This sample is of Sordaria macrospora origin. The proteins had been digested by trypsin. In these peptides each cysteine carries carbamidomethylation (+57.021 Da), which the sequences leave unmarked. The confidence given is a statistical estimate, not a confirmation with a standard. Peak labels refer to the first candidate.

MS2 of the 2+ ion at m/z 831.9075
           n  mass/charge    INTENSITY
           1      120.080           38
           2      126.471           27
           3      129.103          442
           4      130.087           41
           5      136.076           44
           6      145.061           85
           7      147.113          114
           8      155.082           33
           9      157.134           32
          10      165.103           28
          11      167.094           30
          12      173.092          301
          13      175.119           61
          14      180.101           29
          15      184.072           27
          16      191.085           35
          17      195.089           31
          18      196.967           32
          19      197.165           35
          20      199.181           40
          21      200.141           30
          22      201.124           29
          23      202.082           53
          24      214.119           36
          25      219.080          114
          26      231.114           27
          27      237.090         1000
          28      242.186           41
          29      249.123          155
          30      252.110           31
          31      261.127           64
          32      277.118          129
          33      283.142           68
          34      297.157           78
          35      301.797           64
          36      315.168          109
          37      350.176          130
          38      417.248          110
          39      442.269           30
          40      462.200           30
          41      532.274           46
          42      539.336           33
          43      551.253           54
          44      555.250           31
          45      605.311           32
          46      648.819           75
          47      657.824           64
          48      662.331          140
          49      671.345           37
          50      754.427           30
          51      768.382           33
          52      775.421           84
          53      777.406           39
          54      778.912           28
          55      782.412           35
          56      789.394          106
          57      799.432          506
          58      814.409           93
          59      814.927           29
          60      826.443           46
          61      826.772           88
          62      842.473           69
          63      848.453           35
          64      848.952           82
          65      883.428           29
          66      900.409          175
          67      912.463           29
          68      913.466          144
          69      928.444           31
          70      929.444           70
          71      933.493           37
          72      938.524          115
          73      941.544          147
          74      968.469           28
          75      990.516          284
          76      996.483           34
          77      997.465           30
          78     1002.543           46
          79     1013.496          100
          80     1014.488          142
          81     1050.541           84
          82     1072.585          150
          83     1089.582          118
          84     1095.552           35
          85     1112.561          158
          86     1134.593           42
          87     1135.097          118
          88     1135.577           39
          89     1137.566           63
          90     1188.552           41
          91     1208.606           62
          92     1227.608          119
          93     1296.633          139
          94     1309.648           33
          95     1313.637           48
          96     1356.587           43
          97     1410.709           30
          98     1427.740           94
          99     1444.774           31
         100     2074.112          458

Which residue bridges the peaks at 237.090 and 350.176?
It works out to 113.086, which fits leucine or isoleucine (L/I) (residue mass 113.084).

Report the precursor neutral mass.
The calculation (m/z − 1.00728) × 2 returns 1661.800 Da.

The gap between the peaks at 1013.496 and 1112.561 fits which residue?
The spacing comes out at 99.065. That corresponds to valine (V), residue mass 99.068.

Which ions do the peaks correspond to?
237.090 = y2 +M(ox)A, 350.176 = y3 +I, 551.253 = y5 +NS, 442.269 = b4, 671.345 = b6 +ND, 900.409 = b8 +ND, 1013.496 = b9 +I, 1112.561 = b10 +V, 1313.637 = b12 +NS, 173.092 = y2-CH4SO, 219.080 = y2-H2O, 1208.606 = b11-H2O, 157.134 = a2, 297.157 = internal-NSI-H2O, 315.168 = internal-NSI, 462.200 = internal-NSIM(ox)

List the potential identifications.
- ALKENDNDIVNSIM(ox)A, probability 99%

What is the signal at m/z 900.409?
At m/z 900.409: b8, corresponding to the first 8 residues (ALKENDND), charge 1+.